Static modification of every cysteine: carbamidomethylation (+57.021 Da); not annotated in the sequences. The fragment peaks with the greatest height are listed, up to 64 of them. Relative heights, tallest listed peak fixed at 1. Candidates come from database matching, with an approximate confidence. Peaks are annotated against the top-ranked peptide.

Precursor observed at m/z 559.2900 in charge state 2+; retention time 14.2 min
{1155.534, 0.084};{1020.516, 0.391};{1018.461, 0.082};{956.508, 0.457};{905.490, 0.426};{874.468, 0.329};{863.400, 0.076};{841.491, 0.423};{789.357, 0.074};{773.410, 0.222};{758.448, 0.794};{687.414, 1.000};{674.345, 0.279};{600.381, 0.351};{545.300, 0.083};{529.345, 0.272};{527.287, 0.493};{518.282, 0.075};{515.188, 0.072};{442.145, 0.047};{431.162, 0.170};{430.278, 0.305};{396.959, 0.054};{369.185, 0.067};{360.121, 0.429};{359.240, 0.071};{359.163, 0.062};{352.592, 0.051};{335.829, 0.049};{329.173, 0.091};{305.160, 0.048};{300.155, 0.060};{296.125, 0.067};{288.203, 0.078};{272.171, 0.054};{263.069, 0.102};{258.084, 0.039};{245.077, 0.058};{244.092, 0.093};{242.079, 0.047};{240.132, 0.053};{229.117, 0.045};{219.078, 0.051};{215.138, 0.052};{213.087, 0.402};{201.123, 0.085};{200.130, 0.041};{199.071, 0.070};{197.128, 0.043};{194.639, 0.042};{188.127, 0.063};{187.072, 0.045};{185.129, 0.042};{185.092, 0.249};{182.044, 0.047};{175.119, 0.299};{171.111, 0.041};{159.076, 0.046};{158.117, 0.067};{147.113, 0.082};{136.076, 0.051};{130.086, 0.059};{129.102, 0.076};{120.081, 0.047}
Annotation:
- internal-AS, 159.076
- internal-AV, 171.111
- y1, 175.119
- a2, 185.092
- internal-AI, 185.129
- b2, 213.087
- internal-M(+15.99)A, 219.078
- internal-DM(+15.99), 263.069
- y2, 288.203
- b3-CH4SO, 296.125
- y3, 359.240
- b3, 360.121
- y4, 430.278
- b4, 431.162
- precursor-CH4SO^2, 527.287
- y5, 529.345
- y6, 600.381
- y7, 687.414
- y8, 758.448
- y9-CH4SO, 841.491
- y9, 905.490
- y10, 1020.516
Assignment: PDM(+15.99)ASAVAAIR
Est. probability: 0.99
Next best: nothing close
PTMs: oxidation on M3 | Formula: C46H80N14O16S | Precursor mass error: +5.1 ppm | Backbone bonds with an ion: 10 of 10 | Protein: Translation initiation factor eIF2B subunit alpha (EIF2B1, Q14232) | Location: 18-28 | Neutral mass: 1116.565 Da | Order not fixed by the main ion series: none

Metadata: Source organism: Homo sapiens. The sample: run type: fraction series; strain: HEK293; material: cells; fraction: 03. These are HCD spectra.